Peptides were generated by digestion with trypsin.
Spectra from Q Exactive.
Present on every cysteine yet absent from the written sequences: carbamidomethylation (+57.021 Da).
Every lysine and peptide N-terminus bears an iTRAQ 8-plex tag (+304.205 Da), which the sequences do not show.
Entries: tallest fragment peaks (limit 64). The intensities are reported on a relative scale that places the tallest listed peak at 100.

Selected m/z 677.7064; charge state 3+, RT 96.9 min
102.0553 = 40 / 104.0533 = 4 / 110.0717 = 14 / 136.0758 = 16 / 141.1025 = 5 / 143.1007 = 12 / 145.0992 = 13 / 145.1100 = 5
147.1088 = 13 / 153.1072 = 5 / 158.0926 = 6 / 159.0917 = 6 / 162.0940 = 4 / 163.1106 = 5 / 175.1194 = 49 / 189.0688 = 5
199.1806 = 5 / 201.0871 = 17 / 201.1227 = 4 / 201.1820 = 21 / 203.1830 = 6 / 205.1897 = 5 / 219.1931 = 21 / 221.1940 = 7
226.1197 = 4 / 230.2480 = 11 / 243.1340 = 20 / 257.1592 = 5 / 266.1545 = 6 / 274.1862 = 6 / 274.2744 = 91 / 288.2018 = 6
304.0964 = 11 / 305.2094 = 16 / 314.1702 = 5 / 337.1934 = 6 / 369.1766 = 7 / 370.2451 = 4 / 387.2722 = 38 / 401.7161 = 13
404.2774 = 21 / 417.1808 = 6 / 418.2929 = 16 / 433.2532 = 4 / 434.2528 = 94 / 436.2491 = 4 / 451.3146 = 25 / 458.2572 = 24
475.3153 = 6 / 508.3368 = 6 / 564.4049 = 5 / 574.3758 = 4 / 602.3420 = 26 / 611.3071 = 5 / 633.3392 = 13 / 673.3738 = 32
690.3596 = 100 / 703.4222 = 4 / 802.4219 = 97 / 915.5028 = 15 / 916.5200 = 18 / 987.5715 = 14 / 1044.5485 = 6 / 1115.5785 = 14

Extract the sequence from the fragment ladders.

The precursor ion at m/z 677.7064 carries charge 3+, so its neutral mass is 2030.097 Da.

y series, read from the C-terminus, starting from water plus a proton (19.018):
y1 175.1194: +156.1016 = R
y2 274.1862: +99.0668 = V
y3 387.2722: +113.0860 = L/I
y5 633.3392: +246.0670 = possibly D + M (order not shown)
y6 690.3596: +57.0204 = G
y8 916.5200: +226.1604 = a mass that would fit L/I + L/I
y9 987.5715: +71.0515 = A
What remains between the final y ion and the whole peptide (MH+)? 1043.53 = unidentified residues

From the N-terminus, the b series, with one proton (1.007) as its origin:
b1 434.2528: +433.2455 = E with the terminal +304.21
b3 602.3420: +168.0892 = possibly A + P (order not shown)
b4 673.3738: +71.0318 = A
b5 802.4219: +129.0481 = E
b6 915.5028: +113.0809 = L/I
b7 1044.5485: +129.0457 = E
b8 1115.5785: +71.0300 = A

Combined: E<gap 168.0892>AELEA<gap 226.1604>G<gap 246.0670>LVR. These steps give only the mass of each gap. L stands for leucine or isoleucine, which have the same mass.

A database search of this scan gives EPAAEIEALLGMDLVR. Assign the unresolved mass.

PA weighs 168.090, for the gap of 168.0892.
LL weighs 226.168, for the gap of 226.1604.
MD weighs 246.067, for the gap of 246.0670.
Its calculated mass is 2030.102 Da, and the precursor gives 2030.097.

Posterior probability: 99%
Fragment ions: 175.1194 = y1, 274.1862 = y2, 387.2722 = y3, 633.3392 = y5, 690.3596 = y6, 916.5200 = y8, 987.5715 = y9, 434.2528 = b1, 602.3420 = b3, 673.3738 = b4, 802.4219 = b5, 915.5028 = b6, 1044.5485 = b7, 1115.5785 = b8, 158.0926 = y1-NH3, 257.1592 = y2-NH3, 370.2451 = y3-NH3, 189.0688 = GM internal, 201.0871 = AE internal, 243.1340 = EI internal, 304.0964 = GMD internal, 314.1702 = AEI internal, 369.1766 = PAAE internal, 417.1808 = LGMD internal, 102.0553 = imm. E, 104.0533 = imm. M, 305.2094 = cleaved tag